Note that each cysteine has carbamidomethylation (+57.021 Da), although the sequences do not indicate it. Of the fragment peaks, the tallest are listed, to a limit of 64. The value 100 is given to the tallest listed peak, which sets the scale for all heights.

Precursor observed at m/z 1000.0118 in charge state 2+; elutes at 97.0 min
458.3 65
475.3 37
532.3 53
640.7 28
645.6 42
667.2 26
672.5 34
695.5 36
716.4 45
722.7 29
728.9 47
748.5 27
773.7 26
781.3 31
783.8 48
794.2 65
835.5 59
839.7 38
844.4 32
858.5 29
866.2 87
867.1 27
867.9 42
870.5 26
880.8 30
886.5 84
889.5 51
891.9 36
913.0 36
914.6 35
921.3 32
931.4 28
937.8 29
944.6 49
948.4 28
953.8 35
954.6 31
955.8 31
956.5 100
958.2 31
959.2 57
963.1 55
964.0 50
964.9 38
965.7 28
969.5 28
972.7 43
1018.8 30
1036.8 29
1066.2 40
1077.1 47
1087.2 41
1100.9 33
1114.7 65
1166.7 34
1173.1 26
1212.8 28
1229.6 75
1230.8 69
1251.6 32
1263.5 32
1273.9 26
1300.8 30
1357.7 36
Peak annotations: no ion series assigned
Interpretation: no reliable match

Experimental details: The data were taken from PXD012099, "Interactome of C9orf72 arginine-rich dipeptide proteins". The sample originates from Drosophila melanogaster. The study identifies in vivo interaction partners of the toxic C9orf72 arginine-rich dipeptide repeat proteins (polyGR, polyPR) in adult Drosophila neurons. Tagged dipeptide proteins were expressed in adult neurons and purified by tandem affinity purification for LC-MS/MS, with polyGA as negative control and three independent replicates. Digestion: trypsin. Instrument: LTQ Orbitrap Velos; fragmentation: CID. Fragment masses are of low resolution, good to about 0.5 m/z.